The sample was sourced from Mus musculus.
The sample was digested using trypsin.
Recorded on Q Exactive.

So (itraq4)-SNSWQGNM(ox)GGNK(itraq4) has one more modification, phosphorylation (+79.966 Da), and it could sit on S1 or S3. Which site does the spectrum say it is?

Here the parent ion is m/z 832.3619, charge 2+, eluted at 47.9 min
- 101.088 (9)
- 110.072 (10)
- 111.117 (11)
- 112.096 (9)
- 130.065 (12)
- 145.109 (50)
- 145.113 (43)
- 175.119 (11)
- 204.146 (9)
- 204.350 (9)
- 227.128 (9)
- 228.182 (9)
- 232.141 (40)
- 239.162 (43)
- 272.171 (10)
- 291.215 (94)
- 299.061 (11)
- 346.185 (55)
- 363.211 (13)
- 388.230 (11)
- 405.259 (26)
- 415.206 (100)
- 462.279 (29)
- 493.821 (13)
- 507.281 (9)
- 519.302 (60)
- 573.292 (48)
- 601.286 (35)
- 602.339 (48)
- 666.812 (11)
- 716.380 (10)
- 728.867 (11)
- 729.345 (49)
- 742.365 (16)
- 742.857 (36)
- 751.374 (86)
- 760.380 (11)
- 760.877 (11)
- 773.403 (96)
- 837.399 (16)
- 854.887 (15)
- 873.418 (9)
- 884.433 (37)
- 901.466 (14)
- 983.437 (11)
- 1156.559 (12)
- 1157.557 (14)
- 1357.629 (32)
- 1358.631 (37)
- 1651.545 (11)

So it is S3: (itraq4)-SNS(ph)WQGNM(ox)GGNK(itraq4). Putting the modification on S3 matches b1 at 232.141 and b2 at 346.185; putting it on S1 does not.

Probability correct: 0.99
Fragment matches: b3-H3PO4 (415.206); y7-CH4SO (773.403); y1 (291.215); y4 (519.302); b2 (346.185); whole tag (145.109); b5-H3PO4 (729.345); y5-CH4SO (602.339); b1 (232.141); b4-H3PO4 (601.286); y3 (462.279); y2 (405.259); y7 (837.399); y8-CH4SO (901.466); y2-NH3 (388.230); y6-CH4SO (716.380); a1 (204.146)